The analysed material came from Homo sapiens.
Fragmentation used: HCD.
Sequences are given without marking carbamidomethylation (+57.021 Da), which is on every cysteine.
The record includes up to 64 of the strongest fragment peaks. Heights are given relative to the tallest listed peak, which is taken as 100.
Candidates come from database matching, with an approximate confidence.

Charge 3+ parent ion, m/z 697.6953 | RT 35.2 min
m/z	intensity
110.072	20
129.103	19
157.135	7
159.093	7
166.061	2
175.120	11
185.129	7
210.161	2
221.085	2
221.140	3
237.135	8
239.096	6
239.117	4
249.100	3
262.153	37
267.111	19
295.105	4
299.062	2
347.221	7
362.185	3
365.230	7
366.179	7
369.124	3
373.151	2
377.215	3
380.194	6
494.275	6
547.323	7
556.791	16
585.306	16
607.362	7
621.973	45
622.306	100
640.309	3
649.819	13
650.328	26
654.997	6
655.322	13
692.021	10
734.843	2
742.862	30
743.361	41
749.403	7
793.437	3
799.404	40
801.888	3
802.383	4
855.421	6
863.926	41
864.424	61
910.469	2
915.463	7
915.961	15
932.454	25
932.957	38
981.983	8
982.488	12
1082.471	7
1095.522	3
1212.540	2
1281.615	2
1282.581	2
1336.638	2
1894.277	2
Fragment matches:
- y15³⁺ M+1, 622.31
- y14²⁺ M+1, 864.42
- y15³⁺, 621.97
- y12²⁺ M+1, 743.36
- y14²⁺, 863.93
- y13²⁺, 799.40
- y15²⁺ M+1, 932.96
- y2, 262.15
- y12²⁺, 742.86
- y15²⁺, 932.45
- imm(H), 110.07
- y5, 585.31
- y9²⁺, 556.79
- y11²⁺, 649.82
- y16²⁺ M+1, 982.49
- y1, 175.12
- precursor-NH3³⁺, 692.02
- y16²⁺, 981.98
- b3, 365.23
- b5, 607.36
- b3-H2O, 347.22
- VHE internal, 366.18
- b15²⁺, 915.46
- imm(W), 159.09
- y14-NH3²⁺, 855.42
- HEL internal, 380.19
- b4, 494.28
- y16³⁺, 655.00
- HEL-H2O internal, 362.19
- y9-NH3, 1095.52
- b6, 793.44
- y11-NH3, 1281.62
- WGE internal, 373.15
- b2-H2O, 210.16
First choice: KVHELWGEWGQRPPESR
ID confidence: 0.99
Modified residues: none; Precursor error: +9.3 ppm; Intensity explained: 77%; From protein: Perilipin-5 (PLIN5, Q00G26); Organism: Homo sapiens; Measured neutral mass: 2090.064 Da; Residues the ladder does not order: G7-E8, W9-R12, P13-E15